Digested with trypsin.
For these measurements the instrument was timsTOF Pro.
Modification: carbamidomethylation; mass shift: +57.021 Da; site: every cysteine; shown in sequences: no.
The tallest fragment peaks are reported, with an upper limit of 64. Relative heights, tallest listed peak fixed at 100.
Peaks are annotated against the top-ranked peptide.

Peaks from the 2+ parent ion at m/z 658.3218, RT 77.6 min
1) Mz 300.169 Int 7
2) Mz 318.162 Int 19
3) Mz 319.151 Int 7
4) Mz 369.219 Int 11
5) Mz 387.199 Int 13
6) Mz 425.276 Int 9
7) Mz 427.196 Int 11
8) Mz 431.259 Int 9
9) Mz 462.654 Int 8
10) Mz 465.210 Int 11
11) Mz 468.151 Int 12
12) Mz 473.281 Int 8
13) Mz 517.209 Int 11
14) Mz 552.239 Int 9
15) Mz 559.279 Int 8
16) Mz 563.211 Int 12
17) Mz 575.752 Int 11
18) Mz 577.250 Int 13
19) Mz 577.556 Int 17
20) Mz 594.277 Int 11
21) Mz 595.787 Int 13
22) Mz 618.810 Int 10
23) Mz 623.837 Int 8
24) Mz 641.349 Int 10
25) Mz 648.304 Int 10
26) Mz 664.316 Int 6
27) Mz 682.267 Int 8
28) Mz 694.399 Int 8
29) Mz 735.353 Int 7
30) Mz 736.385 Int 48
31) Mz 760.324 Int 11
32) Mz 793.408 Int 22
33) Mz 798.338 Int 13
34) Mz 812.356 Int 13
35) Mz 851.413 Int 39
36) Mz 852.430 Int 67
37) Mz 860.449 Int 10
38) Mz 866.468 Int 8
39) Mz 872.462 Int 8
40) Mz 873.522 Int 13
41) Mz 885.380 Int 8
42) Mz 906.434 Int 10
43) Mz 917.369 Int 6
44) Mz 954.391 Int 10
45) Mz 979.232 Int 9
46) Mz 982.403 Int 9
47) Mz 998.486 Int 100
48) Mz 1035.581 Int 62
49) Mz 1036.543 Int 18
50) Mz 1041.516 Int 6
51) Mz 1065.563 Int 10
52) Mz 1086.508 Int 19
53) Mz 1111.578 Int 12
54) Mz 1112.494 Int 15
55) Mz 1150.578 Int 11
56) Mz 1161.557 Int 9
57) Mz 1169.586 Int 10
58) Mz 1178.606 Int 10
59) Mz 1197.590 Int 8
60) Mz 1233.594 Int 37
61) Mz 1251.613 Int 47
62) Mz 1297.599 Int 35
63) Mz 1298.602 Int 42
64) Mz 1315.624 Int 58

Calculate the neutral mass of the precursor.
First m/z − 1.00728, then × 2: 1314.629 Da.

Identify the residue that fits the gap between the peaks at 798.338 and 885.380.
The difference is 87.042, which corresponds to serine (S), residue mass 87.032.

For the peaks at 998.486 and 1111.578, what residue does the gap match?
It works out to 113.092, which fits leucine or isoleucine (L/I) (residue mass 113.084).

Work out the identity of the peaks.
431.26 -> y4; 736.39 -> y7 +FAS; 851.41 -> y8 +D; 998.49 -> y9 +F; 1111.58 -> y10 +L; 465.21 -> b4; 798.34 -> b7 +DFA; 885.38 -> b8 +S; 1112.49 -> b10 +NL; 1150.58 -> y11-H2O; 982.40 -> b9-NH3; 1315.62 -> p

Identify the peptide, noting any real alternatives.
1. M(ox)GLFDFASNLGK	confident

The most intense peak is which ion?
At m/z 998.486 the ion is y9, which denotes the last 9 residues (FDFASNLGK), charge 1+.